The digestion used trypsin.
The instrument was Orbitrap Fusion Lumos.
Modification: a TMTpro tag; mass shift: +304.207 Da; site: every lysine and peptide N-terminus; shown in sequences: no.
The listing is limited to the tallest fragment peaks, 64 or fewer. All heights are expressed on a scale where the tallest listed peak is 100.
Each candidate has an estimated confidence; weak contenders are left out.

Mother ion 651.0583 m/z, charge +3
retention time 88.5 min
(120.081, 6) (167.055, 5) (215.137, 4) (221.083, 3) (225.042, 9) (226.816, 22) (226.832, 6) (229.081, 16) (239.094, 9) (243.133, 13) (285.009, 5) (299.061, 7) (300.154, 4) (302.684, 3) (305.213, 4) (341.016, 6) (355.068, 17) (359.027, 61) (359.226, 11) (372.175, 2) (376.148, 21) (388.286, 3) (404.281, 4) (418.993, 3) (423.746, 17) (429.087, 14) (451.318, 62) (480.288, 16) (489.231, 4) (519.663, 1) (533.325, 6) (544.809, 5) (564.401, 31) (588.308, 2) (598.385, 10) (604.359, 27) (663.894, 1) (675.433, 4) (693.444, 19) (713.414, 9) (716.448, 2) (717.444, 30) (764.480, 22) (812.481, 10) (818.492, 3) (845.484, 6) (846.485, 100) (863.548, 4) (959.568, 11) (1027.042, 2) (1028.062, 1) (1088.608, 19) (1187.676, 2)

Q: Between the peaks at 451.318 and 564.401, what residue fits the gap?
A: The two peaks differ by 113.083; this matches leucine or isoleucine (L/I), residue mass 113.084.

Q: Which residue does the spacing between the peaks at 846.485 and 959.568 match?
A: The separation is 113.083, consistent with leucine or isoleucine (L/I) at residue mass 113.084.

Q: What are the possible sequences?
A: VEALEIEVAELK
P(correct): 99%

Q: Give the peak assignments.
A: [(215.137, "int(LE-CO)"), (243.133, "int(LE)"), (300.154, "int(EVA)"), (305.213, "whole tag"), (372.175, "int(EIE)"), (404.281, "b1"), (451.318, "y1"), (533.325, "b2"), (564.401, "y2"), (604.359, "b3"), (675.433, "y3-H2O"), (693.444, "y3"), (717.444, "b4"), (764.480, "y4"), (818.492, "a5"), (846.485, "b5"), (863.548, "y5"), (959.568, "b6"), (1088.608, "b7"), (1187.676, "b8")]

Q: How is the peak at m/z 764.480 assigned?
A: The peak at m/z 764.480 is y4: the last 4 residues (AELK), charge 1+.

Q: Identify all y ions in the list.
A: y1, y2, y3, y4 and y5.

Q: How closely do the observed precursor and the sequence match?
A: Calculated m/z: 651.0584; error: -0.2 ppm.

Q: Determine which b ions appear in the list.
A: b1, b2, b3, b4, b5, b6, b7 and b8.